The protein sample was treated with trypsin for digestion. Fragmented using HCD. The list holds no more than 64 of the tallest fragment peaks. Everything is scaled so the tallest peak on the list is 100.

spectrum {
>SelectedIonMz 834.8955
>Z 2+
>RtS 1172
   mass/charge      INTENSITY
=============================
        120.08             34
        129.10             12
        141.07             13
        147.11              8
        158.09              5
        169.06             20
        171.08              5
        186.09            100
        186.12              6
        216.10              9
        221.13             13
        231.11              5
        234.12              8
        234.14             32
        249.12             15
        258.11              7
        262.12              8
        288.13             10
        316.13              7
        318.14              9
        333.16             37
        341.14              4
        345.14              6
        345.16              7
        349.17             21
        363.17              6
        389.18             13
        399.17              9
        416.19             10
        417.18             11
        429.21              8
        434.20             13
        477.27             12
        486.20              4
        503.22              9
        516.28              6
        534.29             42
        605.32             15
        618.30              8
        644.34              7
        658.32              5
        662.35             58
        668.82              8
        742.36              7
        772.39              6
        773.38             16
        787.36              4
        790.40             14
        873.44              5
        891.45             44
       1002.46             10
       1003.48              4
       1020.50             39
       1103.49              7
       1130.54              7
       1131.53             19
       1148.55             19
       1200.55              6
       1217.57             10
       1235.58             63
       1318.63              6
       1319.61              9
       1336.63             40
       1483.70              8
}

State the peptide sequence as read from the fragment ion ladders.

Neutral mass 1667.776 Da (precursor m/z 834.8955, 2+).

With water plus a proton (19.018) as the starting point, the y ladder from the C-terminus reads:
y1 147.11: +128.09 = K
y2 234.14: +87.03 = S
y3 349.17: +115.03 = tentatively D
y4 477.27: +128.10 = K
y5 534.29: +57.02 = G
y6 605.32: +71.03 = A
y7 662.35: +57.03 = G
y8 790.40: +128.05 = Q
y9 891.45: +101.05 = T
y10 1020.50: +129.05 = E
y11 1148.55: +128.05 = Q
y12 1235.58: +87.03 = S
y13 1336.63: +101.05 = T
y14 1483.70: +147.07 = F
From: last y ion; to: whole peptide (MH+); difference: 185.08 = a gap that fits A + N, or G + Q (order open)

The b series is read from the N-terminus and starts from a proton (1.007):
b2 186.09: +185.08 = a gap that fits A + N, or G + Q (order open)
b3 333.16: +147.07 = F
b4 434.20: +101.04 = T

What the steps support is [gap 185.08]FTSQETQGAGK[gap 115.03]SK; they leave the rest open.

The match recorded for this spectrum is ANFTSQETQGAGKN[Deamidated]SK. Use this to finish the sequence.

185.08 Da is AN, whose residues add up to 185.080.
115.03 Da is N[Deamidated], whose residues add up to 115.027.
Peptide mass: 1667.775 Da (calculated).

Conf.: 99%
Assignments: 147.11 y1, 234.14 y2, 349.17 y3, 477.27 y4, 534.29 y5, 605.32 y6, 662.35 y7, 790.40 y8, 891.45 y9, 1020.50 y10, 1148.55 y11, 1235.58 y12, 618.30 y12 2+, 1336.63 y13, 668.82 y13 2+, 1483.70 y14, 742.36 y14 2+, 186.09 b2, 333.16 b3, 434.20 b4, 129.10 y1-H2O, 516.28 y5-H2O, 644.34 y7-H2O, 772.39 y8-H2O, 773.38 y8-NH3, 873.44 y9-H2O, 1130.54 y11-H2O, 1131.53 y11-NH3, 1217.57 y12-H2O, 1318.63 y13-H2O, 1319.61 y13-NH3, 169.06 b2-NH3, 316.13 b3-NH3, 416.19 b4-H2O, 417.18 b4-NH3, 503.22 b5-H2O, 158.09 a2, 186.12 internal GK, 216.10 internal SQ, 221.13 internal FT-CO, 231.11 internal FT-H2O, 234.12 internal NF-CO, 249.12 internal FT, 258.11 internal QE, 262.12 internal NF, 345.14 internal SQE, 345.16 internal NFT-H2O, 363.17 internal NFT, 120.08 immonium F